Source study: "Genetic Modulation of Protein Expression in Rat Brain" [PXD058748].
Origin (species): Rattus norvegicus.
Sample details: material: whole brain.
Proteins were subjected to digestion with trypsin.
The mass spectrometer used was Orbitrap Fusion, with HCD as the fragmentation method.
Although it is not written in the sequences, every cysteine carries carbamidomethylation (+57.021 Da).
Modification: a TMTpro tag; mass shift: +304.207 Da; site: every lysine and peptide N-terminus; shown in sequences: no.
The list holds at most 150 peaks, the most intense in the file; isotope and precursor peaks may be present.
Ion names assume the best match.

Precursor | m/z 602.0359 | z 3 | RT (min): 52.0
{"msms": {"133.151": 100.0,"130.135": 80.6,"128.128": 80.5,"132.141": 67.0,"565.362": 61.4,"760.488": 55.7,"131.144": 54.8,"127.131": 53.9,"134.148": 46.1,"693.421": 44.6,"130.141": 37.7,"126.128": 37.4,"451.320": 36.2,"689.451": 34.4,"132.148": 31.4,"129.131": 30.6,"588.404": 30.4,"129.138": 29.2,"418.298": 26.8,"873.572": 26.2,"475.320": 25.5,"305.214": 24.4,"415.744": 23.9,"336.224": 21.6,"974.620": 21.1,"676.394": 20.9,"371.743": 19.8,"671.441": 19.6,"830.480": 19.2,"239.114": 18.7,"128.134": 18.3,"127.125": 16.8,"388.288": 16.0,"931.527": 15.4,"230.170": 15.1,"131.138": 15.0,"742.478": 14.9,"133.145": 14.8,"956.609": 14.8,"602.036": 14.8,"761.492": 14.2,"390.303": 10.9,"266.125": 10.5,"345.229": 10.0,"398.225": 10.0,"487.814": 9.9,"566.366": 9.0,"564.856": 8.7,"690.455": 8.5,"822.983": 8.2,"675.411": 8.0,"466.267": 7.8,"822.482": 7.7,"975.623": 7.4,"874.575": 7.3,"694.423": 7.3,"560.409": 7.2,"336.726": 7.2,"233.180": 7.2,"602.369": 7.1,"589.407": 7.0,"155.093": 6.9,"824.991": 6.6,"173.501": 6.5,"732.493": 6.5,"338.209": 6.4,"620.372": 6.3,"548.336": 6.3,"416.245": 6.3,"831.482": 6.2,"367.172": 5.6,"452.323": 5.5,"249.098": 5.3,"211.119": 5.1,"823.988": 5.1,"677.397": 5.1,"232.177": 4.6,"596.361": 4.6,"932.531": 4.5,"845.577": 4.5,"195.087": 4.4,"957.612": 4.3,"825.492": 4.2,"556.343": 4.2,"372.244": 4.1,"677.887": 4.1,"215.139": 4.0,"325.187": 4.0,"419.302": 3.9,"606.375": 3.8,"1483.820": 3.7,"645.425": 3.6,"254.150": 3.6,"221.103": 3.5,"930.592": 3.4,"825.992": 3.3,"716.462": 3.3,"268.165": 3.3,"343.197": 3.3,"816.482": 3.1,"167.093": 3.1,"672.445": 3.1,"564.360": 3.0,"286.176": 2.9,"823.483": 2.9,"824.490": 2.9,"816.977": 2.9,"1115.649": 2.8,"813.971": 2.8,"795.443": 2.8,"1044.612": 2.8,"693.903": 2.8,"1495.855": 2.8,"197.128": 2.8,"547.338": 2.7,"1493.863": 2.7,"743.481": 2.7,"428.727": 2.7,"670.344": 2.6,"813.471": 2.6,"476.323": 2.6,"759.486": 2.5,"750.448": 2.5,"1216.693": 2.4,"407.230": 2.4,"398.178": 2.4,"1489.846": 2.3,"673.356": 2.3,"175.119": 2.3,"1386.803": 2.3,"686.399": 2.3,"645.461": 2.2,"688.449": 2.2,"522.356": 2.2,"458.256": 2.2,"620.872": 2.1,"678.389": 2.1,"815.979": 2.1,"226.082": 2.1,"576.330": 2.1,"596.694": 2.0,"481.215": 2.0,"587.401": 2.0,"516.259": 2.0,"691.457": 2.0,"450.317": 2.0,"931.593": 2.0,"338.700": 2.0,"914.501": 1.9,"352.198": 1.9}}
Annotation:
y1+	451.32
y2+	565.36
y3+	693.42
y4+	830.48
y4++	415.74
y5+	931.53
y5++	466.27
y6+	1044.61
y7+	1115.65
y8+	1216.69
y10+	1386.80
y10++	693.90
b1+	418.30
b2+	475.32
b3+	588.40
b4+	689.45
b5+	760.49
b6+	873.57
b7+	974.62
b8++	556.34
b9++	620.37
y2-NH3+	548.34
y3-H2O+	675.41
y3-NH3+	676.39
y3-NH3++	338.70
y4-NH3++	407.23
y5-NH3+	914.50
b4-H2O+	671.44
b5-H2O+	742.48
b7-H2O+	956.61
b8-H2O++	547.34
a1+	390.30
a3+	560.41
a5+	732.49
a6+	845.58
p-NH3+++	596.36
p+++	602.04
internal IT-H2O	197.13
internal TH-CO	211.12
internal IT	215.14
internal TH-H2O	221.10
internal TH	239.11
internal HQ	266.13
internal ITA-H2O	268.17
internal ITA	286.18
internal GITA	343.20
internal ITH	352.20
internal THQ	367.17
internal THQN	481.22
intact tag	305.21
tag reporter	126.13
tag reporter	127.13
tag reporter	127.13
tag reporter	128.13
tag reporter	128.13
tag reporter	129.13
tag reporter	129.14
tag reporter	130.14
tag reporter	130.14
tag reporter	131.14
tag reporter	131.14
tag reporter	132.14
tag reporter	132.15
tag reporter	133.15
tag reporter	133.15
tag reporter	134.15
y4++ isotope	416.25
b1+ isotope	419.30
y1+ isotope	452.32
b2+ isotope	476.32
y2+ isotope	566.37
b3+ isotope	589.41
p-NH3+++ isotope	596.69
p+++ isotope	602.37
b9++ isotope	620.87
b4-H2O+ isotope	672.45
y3-NH3+ isotope	677.40
b4+ isotope	690.46
b4+ 2nd isotope	691.46
y3+ isotope	694.42
b5-H2O+ isotope	743.48
b5+ isotope	761.49
y4+ isotope	831.48
b6+ isotope	874.58
y5+ isotope	932.53
b7-H2O+ isotope	957.61
b7+ isotope	975.62
Possible peptides:
- IGITAITHQNK, probability 99%
Elemental formula: C68[13C]14H140N18[15N]4O22; Calculated mass: 1803.0864 Da; Precursor error: -0.3 ppm; Intensity explained: 83%; Cleavages seen: 10 of 10; Source protein: receptor protein-tyrosine kinase (Epha4, D3ZZK3); Protein's organism: Rattus norvegicus; Neutral mass: 1803.086 Da; Residues whose order the peaks leave open: none